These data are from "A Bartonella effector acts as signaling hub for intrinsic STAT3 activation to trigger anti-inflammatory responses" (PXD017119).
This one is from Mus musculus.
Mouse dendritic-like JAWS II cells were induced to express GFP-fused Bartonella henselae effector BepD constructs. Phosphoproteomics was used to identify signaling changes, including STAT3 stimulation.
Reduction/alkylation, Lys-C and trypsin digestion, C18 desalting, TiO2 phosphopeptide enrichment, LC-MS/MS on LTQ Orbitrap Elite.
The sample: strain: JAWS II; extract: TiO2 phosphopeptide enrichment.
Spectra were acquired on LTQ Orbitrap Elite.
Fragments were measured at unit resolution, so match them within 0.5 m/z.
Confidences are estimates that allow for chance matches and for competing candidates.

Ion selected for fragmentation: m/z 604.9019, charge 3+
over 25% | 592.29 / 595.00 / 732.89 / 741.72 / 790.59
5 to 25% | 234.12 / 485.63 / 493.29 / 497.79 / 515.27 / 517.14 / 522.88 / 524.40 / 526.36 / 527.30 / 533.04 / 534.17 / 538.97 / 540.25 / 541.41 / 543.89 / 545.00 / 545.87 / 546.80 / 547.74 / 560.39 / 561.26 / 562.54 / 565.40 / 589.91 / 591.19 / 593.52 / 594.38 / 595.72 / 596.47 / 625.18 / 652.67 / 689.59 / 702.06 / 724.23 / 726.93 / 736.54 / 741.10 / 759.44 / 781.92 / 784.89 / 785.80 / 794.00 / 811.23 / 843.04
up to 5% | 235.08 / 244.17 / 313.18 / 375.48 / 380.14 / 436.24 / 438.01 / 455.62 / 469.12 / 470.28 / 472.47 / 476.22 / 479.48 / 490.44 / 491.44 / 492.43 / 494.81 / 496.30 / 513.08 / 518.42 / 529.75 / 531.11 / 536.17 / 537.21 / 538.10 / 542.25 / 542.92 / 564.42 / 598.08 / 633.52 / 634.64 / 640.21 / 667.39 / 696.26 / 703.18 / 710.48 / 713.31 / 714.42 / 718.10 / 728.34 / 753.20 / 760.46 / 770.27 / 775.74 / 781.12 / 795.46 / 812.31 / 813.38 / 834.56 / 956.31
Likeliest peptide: KDS[Phospho]VDADQDGHESDSK
P(correct): 99%
Could also be: n/a
Intensity explained: 40%
Assigned peaks: y2+ at 234.12 | b2+ at 244.17 | y4+ at 436.24 | y15+++ at 562.54 | y5+ at 565.40 | y11++ at 595.00 | b5+ at 625.18 | y12++ at 652.67 | b6+ at 696.26 | y13++ or y6+ at 702.06 | b7-H3PO4+ at 713.31 | b13++ at 732.89 | y14-H3PO4++ at 736.54 | b14-H3PO4++ at 741.72 | y7+ at 759.44 | y7+ isotope at 760.46 | b15-H3PO4++ at 784.89 | b14++ at 790.59 | y15-H3PO4++ at 794.00 | b7+ at 811.23 | y15++ at 843.04